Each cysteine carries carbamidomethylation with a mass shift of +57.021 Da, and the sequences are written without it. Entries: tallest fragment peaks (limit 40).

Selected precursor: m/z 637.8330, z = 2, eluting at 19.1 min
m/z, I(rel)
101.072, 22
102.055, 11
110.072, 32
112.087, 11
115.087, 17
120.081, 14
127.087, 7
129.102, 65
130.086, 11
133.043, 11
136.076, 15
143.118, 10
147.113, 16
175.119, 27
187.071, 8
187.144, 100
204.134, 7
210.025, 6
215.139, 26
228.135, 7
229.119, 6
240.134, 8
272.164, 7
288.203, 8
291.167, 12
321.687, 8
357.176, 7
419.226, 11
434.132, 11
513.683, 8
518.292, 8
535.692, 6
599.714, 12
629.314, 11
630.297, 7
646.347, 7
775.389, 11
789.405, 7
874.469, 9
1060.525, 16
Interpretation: TLGEVEQVQSGK
Assignment confidence: 0.99
Formula: C53H91N15O21 | Precursor mass error: +0.0 ppm | Share of listed intensity explained: 63% | Bonds covered: 10 of 11 | Source protein: Supervillin (SVIL, O95425) | Measured neutral mass: 1273.651 Da | Stretches of unproven order: T1-L2
Fragment ions: y1 at 147.113, y2 at 204.134, y3 at 291.167, y4 at 419.226, y5 at 518.292, y6 at 646.347, y7 at 775.389, y8 at 874.469, y10 at 1060.525, b2 at 215.139, b3 at 272.164, b6 at 629.314, y1-H2O at 129.102, y1-NH3 at 130.086, a2 at 187.144, int(GE) at 187.071, int(QV) at 228.135, int(EV) at 229.119, int(VEQ) at 357.176, immonium Q at 101.072, immonium E at 102.055

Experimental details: Sampled organism(s): Homo sapiens. Sample details: material: lung tissue; clinical group: lung squamous cell carcinoma tumor; method: label-free LC-MS/MS, Q Exactive, basic reversed-phase fractionation; fraction: bRPLC fraction 12. Which fragmentation method? HCD.